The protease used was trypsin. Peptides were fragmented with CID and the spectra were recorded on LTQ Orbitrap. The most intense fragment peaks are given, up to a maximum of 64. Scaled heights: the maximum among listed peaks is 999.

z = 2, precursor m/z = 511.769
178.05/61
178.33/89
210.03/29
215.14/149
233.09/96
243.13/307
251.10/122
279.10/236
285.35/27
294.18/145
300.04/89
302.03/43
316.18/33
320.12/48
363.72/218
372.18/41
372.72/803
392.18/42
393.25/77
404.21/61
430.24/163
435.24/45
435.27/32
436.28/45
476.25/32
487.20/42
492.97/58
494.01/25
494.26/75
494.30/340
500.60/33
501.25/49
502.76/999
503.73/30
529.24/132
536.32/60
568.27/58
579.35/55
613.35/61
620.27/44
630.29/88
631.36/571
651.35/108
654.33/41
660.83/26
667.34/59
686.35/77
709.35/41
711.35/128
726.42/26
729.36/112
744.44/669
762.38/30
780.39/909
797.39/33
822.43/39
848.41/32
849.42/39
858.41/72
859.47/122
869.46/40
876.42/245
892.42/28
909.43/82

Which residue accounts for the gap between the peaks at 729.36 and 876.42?
Delta = 147.06; match: phenylalanine (F) (residue mass 147.07).

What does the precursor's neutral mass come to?
1021.523 Da, calculated as (m/z − 1.00728) × 2.

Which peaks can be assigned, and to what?
y2 (294.18) | y3 (393.25) | y4 (494.30) | y5 (631.36) | y5 2+ (316.18) | y6 (744.44) | y6 2+ (372.72) | y7 (859.47) | y7 2+ (430.24) | b2 (279.10) | b3 (392.18) | b4 (529.24) | b5 (630.29) | b6 (729.36) | b7 (876.42) | y5-H2O (613.35) | y6-H2O (726.42) | y6-H2O 2+ (363.72) | b6-H2O (711.35) | b7-H2O (858.41) | a2 (251.10) | a4 (501.25) | precursor-H2O 2+ (502.76)

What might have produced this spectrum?
YDIHTVFK
Confidence in the match: firm

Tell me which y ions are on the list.
y2, y3, y4, y5, y6 and y7.

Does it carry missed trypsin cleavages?
Zero missed sites.